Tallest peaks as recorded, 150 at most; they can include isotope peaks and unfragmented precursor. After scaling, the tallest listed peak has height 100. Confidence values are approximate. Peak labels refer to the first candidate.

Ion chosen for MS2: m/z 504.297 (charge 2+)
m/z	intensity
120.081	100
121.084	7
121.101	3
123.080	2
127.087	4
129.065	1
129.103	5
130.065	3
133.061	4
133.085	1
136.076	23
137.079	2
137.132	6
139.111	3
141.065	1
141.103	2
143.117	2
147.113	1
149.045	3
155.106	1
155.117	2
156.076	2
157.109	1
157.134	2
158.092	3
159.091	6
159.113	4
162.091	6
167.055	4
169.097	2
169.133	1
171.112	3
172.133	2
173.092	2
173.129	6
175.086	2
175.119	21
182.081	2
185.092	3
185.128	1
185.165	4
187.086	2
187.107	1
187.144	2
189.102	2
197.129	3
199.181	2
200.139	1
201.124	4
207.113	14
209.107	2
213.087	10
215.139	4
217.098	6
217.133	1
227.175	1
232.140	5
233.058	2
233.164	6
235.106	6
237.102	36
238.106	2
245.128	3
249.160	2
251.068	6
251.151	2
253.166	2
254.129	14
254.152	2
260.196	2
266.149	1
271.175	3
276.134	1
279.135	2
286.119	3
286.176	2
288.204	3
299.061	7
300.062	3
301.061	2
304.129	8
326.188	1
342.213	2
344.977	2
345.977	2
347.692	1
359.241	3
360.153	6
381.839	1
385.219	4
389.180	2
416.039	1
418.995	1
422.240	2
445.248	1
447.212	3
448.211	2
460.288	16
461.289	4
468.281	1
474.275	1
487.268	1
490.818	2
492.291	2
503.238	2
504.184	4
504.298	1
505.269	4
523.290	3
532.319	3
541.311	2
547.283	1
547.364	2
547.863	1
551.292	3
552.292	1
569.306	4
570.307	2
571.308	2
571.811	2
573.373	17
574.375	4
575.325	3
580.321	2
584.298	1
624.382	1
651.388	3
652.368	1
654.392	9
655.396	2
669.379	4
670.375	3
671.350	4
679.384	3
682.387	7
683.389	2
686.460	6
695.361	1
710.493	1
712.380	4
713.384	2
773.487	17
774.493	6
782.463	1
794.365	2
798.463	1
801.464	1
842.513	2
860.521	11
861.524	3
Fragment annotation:
- y1, 175.119
- y2, 288.204
- y3, 359.241
- y4, 460.288
- y5, 573.373
- y6, 686.460
- y7, 773.487
- y8, 860.521
- b2, 235.106
- y1-H2O, 157.109
- y1-NH3, 158.092
- y2-NH3, 271.175
- y3-NH3, 342.213
- y8-H2O, 842.513
- b2-H2O, 217.098
- b3-H2O, 304.129
- a2, 207.113
- p^2, 504.298
- AI-CO internal, 157.134
- TA internal, 173.092
- SL-CO internal, 173.129
- AI internal, 185.128
- IT-CO internal, 187.144
- IT-H2O internal, 197.129
- LI-CO internal, 199.181
- SL internal, 201.124
- IT internal, 215.139
- LI internal, 227.175
- ITA internal, 286.176
- immonium F, 120.081
- immonium F 13C, 121.084
- y4 13C, 461.289
- y5 13C, 574.375
- y7 13C, 774.493
- y8 13C, 861.524
Assignment: FSSLITAIR
Certainty: very high
Modified residues: none; Formula: C46H78N12O13; Explained intensity: 45%; Observed mass: 1006.579 Da; Order taken from the database: none

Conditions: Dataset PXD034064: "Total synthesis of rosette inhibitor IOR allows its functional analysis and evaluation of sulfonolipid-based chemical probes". The enzyme used for digestion was trypsin.